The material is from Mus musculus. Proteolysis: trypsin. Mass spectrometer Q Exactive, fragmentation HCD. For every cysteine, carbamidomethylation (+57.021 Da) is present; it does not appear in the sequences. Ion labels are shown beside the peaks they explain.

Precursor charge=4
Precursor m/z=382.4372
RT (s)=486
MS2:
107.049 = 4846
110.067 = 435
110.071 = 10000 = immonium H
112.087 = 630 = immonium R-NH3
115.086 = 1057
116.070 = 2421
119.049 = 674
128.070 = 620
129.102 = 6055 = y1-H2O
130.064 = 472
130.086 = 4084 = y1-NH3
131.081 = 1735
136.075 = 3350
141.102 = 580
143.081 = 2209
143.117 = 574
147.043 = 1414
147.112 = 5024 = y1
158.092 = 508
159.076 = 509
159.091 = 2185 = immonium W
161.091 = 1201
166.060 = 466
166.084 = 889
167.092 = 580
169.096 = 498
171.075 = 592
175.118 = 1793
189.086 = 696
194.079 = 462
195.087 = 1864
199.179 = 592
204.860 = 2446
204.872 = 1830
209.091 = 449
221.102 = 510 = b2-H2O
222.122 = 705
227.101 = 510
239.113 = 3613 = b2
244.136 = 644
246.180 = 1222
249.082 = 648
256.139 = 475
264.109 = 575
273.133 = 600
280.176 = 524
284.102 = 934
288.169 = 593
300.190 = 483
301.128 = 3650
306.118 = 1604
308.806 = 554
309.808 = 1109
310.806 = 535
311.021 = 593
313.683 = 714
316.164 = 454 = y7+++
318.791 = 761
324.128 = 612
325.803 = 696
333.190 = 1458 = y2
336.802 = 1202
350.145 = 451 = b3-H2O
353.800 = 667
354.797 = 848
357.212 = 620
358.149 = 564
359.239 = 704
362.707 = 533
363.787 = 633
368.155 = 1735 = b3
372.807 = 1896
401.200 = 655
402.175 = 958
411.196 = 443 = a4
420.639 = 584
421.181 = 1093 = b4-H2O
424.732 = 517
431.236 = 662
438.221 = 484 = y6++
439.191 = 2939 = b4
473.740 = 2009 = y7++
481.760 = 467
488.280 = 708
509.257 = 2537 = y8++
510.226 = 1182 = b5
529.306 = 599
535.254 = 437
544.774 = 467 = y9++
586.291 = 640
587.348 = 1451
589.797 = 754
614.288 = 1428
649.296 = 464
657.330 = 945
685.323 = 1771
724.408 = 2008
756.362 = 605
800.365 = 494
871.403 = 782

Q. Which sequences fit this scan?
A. HTEAAAAQREEWK - secure, 99%
Apparently also in the isolation window: STSATDTHHVELAR (4+, m/z 381.94): y1 175.118, b2 189.086, y3 359.239, y4 488.280, y5 587.348, y6 724.408